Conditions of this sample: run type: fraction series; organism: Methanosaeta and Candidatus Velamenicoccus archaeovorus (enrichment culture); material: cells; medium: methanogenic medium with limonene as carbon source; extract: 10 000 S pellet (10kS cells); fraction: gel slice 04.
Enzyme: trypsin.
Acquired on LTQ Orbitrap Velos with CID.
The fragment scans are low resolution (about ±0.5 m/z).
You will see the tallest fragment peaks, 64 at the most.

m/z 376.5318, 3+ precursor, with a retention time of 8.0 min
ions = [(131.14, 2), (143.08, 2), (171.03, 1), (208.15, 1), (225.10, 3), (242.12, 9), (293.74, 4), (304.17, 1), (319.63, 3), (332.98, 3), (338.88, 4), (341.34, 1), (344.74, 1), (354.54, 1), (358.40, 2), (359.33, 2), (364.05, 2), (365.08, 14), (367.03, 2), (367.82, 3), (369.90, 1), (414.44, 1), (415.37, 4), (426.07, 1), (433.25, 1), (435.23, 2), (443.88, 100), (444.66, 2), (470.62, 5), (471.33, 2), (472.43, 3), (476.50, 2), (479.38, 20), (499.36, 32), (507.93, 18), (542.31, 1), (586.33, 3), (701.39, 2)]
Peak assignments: 586.33 = y5, 293.74 = y5++, 415.37 = y7++, 443.88 = y8++, 507.93 = y9++, 242.12 = b2, 225.10 = b2-NH3
Likeliest peptide: LQGKDPNAER, probability 0.99
Chemical formula: C46H78N16O17; Monoisotopic mass: 1126.5731 Da; Precursor error: +0.4 ppm; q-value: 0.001